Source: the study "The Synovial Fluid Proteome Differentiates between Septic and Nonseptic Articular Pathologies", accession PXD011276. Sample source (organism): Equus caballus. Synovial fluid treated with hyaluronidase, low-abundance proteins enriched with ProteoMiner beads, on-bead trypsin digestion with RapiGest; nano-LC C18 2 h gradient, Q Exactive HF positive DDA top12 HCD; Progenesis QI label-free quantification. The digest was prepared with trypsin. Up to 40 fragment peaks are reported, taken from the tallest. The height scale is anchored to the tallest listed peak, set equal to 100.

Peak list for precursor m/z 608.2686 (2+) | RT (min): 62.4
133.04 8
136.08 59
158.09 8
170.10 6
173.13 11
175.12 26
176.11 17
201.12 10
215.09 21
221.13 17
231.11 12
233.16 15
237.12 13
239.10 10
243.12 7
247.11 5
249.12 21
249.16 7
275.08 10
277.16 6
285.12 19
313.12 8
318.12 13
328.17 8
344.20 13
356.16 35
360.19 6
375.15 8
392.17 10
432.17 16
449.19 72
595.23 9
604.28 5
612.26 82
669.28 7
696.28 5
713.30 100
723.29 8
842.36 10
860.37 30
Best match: C(+39.99)VLFTYGGC(+57.02)R
Confidence: 0.70
Explained peaks: 133.04 (imm(C(cam))), 136.08 (imm(Y)), 158.09 (y1-NH3), 175.12 (y1), 215.09 (a2), 221.13 (internal FT-CO), 231.11 (internal FT-H2O), 249.12 (internal FT), 275.08 (internal GGC(+57.02)), 318.12 (y2-NH3), 328.17 (a3), 356.16 (b3), 375.15 (y3-NH3), 392.17 (y3), 432.17 (y4-NH3), 449.19 (y4), 595.23 (y5-NH3), 604.28 (b5), 612.26 (y5), 696.28 (y6-NH3), 713.30 (y6), 842.36 (y7-H2O), 860.37 (y7)